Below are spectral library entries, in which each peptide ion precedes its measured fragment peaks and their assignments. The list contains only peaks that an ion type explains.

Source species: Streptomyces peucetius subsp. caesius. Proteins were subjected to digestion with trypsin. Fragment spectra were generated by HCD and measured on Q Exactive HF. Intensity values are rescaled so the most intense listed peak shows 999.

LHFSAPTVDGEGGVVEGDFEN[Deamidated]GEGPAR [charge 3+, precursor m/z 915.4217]
201.124 95 internal TV
229.118 105 internal VE
234.124 70 b4-H2O++
244.093 87 internal GEG
251.150 278 b2
277.117 63 internal FE
284.088 67 internal DGE-H2O
286.140 74 internal VEG
302.098 101 internal DGE
343.209 101 y3
398.220 152 b3
400.231 476 y4
401.167 68 internal VDGE
413.203 108 internal PTVD
485.249 58 b4
528.290 78 a5
538.276 191 b5-H2O
556.287 312 b5
569.272 75 y6-NH3
586.295 999 y6
599.265 58 internal PTVDGE
606.285 77 b12++
625.795 101 b13-H2O++
634.805 135 b13++
683.310 87 y7-H2O
701.320 578 y7
736.377 46 b7-H2O
754.384 99 b7
812.362 65 y8-H2O
830.365 315 y8
835.442 102 b8-H2O
853.456 183 b8
968.482 131 b9
977.435 370 y9
1092.456 175 y10
1131.472 49 y11-H2O
1149.480 753 y11
1154.537 128 b11
1250.583 55 b13-H2O
1260.523 140 y12-H2O
1261.508 70 y12-NH3
1268.592 412 b13
1278.523 495 y12
1339.672 51 a14
1367.658 264 b14
1377.592 476 y13
1466.713 61 b15
1590.706 49 y16
Certainty: 99%

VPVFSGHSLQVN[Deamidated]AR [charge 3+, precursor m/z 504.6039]
110.072 264 imm. H
120.081 532 imm. F
158.092 56 y1-NH3
159.076 116 internal N[Deamidated]A-CO
169.134 606 a2
173.128 53 internal SL-CO
175.119 285 y1
187.071 44 internal N[Deamidated]A
197.128 293 b2
201.123 47 internal SL
246.156 999 y2
361.183 151 y3
431.227 95 internal PVFS
454.243 57 y8-H2O++
460.251 98 y4
463.247 79 y8++
535.273 65 y10++
588.308 101 y5
599.801 56 y11-H2O++
608.809 181 y11++
658.341 124 y12++
701.394 84 y6
788.424 162 y7
1069.539 60 y10
Certainty: 99%